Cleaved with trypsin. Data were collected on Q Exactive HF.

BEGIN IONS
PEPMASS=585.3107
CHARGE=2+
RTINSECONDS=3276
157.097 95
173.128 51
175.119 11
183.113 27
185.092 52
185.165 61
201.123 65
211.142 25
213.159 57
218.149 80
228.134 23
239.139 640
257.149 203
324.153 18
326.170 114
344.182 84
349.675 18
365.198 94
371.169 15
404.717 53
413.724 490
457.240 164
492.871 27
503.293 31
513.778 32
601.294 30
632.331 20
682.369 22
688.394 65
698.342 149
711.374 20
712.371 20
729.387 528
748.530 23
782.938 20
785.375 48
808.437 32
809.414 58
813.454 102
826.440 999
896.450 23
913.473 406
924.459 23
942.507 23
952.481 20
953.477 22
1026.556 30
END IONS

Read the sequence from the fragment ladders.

The precursor m/z of 585.3107 at charge 2+ translates to a neutral mass of 1168.607 Da.

y ladder as read from the C-terminus, with water plus a proton (19.018) as the base:
y2 218.149: +199.131 = maybe A + K; order not shown
y4 503.293: +285.144 = maybe E + R, or V + W; order not shown
y5 632.331: +129.038 = E
y6 729.387: +97.056 = P
y7 826.440: +97.053 = P
y8 913.473: +87.033 = S
y9 1026.556: +113.083 = L/I
Delta mass, final y ion to intact peptide (MH+): 143.06 = T with the terminal +42.01

Beginning at a proton (1.007), read the b ions from the N-terminus:
b2 257.149: +256.142 = maybe K + Q; order not shown
b3 344.182: +87.033 = S
b? 952.481: +608.299 = a gap, not read here
(MH+ - H2O) less the final b ion: 199.12 = maybe A + K; order not shown

From these steps alone: [+42.0106]-TLSPPE[gap 285.144][gap 199.131]. Read L as L or I.

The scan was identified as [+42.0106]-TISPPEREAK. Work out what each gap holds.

285.144: RE, 285.144 by calculation
199.131: AK, 199.132 by calculation
Calculated mass 1168.609 Da; observed 1168.607 Da.

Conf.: 0.99
Interpreted peaks:
- int(SP-CO), 157.097
- int(SP), 185.092
- y_2-NH3, 201.123
- y_2, 218.149
- b_2-H2O, 239.139
- b_2, 257.149
- int(PPE), 324.153
- b_3-H2O, 326.170
- b_3, 344.182
- y_6++, 365.198
- y_7-H2O++, 404.717
- y_7++, 413.724
- y_8++, 457.240
- y_4, 503.293
- y_9++, 513.778
- y_5, 632.331
- y_6-H2O, 711.374
- y_6, 729.387
- y_7-H2O, 808.437
- y_7-NH3, 809.414
- y_7, 826.440
- y_8-NH3, 896.450
- y_8, 913.473
- b_8, 952.481
- b_8 isotope, 953.477
- y_9, 1026.556